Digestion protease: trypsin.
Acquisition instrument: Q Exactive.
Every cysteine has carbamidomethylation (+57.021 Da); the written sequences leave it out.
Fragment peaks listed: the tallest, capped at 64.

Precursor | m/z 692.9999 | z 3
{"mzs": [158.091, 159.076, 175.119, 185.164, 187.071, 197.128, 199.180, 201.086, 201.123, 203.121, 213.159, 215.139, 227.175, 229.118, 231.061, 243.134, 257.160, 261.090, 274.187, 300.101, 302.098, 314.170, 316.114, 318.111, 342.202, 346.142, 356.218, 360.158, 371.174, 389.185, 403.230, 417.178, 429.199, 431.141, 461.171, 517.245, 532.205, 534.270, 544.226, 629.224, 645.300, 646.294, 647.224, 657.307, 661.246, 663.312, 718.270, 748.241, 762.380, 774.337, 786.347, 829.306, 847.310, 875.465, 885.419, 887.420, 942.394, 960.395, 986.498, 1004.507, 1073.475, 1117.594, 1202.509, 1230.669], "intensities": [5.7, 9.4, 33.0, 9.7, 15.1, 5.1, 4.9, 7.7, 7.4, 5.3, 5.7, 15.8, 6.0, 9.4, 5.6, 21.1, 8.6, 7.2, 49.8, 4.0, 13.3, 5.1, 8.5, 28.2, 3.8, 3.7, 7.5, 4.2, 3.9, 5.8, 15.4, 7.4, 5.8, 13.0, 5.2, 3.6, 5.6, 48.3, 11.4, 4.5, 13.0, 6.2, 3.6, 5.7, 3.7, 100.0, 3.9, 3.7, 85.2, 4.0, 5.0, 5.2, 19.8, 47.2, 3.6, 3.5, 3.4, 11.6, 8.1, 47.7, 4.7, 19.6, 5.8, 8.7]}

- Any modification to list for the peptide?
  No reportable modification.

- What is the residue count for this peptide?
  18 residues.

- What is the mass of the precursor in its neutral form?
  The neutral mass is 2075.978 Da, from (m/z − 1.00728) × 3.

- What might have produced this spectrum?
  1. ADMVDDAELLELVEMEVR (99%)

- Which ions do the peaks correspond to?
  158.09: y_1-NH3, 159.08: a_2, 175.12: y_1, 185.16: internal-LV-CO, 187.07: b_2, 199.18: internal-LL-CO, 201.09: internal-AE, 201.12: internal-VE-CO, 213.16: internal-LV, 215.14: internal-EL-CO, 227.18: internal-LL, 229.12: internal-VE, 231.06: internal-DD, 243.13: internal-EL, 257.16: y_2-NH3, 261.09: internal-EM, 274.19: y_2, 300.10: b_3-H2O, 302.10: internal-DDA, 314.17: internal-AEL, 316.11: internal-DAE, 318.11: b_3, 342.20: internal-ELV, 346.14: internal-DMV, 356.22: internal-ELL, 360.16: internal-VEM, 389.19: a_4, 403.23: y_3, 417.18: b_4, 429.20: internal-DAEL, 431.14: internal-DDAE, 461.17: internal-DMVD, 517.25: y_4-NH3, 532.21: b_5, 534.27: y_4, 629.22: b_6-H2O, 645.30: y_5-H2O, 663.31: y_5, 718.27: b_7, 762.38: y_6, 829.31: b_8-H2O, 847.31: b_8, 875.47: y_7, 942.39: b_9-H2O, 960.40: b_9, 986.50: y_8-H2O, 1004.51: y_8, 1073.48: b_10, 1117.59: y_9, 1202.51: b_11, 1230.67: y_10

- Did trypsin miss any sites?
  Count: 0.

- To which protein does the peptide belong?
  Elongation factor Tu (tufA, P09591), residues 138 to 155.

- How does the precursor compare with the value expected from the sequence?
  The expected m/z is 692.9991, making the error +1.1 ppm.

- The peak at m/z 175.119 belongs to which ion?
  m/z 175.119 is labelled y_1, which refers to the last residue (R), charge 1+.